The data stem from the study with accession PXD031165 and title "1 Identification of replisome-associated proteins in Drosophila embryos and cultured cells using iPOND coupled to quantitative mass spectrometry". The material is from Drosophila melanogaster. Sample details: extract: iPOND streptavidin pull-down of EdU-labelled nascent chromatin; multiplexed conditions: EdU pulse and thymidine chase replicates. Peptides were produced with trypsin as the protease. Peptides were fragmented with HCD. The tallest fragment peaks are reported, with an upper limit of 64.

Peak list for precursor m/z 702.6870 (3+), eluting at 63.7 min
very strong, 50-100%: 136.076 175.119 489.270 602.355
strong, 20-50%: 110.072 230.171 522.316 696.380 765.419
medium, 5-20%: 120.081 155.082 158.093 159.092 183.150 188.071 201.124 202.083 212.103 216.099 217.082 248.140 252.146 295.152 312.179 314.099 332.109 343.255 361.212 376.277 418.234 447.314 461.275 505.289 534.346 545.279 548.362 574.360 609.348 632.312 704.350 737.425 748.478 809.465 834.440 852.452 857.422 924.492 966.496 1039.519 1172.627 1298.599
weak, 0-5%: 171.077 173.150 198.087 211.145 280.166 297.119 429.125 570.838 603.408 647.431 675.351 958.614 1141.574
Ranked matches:
1) (+229.16)-MGALYSNTDDLSSPIHR (99%)
Formula: C87[13C]4H145N24[15N]O30S
Error: -1.1 ppm
Organism: Drosophila melanogaster
Order not fixed by the main ion series: P14-I15
Labelled peaks: imm. H at 110.07 | imm. Y at 136.08 | y1-NH3 at 158.09 | y1 at 175.12 | internal PI-CO at 183.15 | internal NT-H2O at 198.09 | internal LS at 201.12 | internal SN at 202.08 | internal PI at 211.15 | internal NT at 216.10 | internal TD at 217.08 | intact tag at 230.17 | y2-NH3 at 295.15 | y2 at 312.18 | internal TDD-H2O at 314.10 | internal TDD at 332.11 | b1 at 361.21 | b2 at 418.23 | a3 at 461.28 | b3 at 489.27 | y4-NH3 at 505.29 | y4 at 522.32 | a4 at 574.36 | b4 at 602.36 | y5 at 609.35 | y6 at 696.38 | a5 at 737.43 | b5 at 765.42 | y7 at 809.47 | b6-H2O at 834.44 | b6 at 852.45 | y8 at 924.49 | b7 at 966.50 | y9 at 1039.52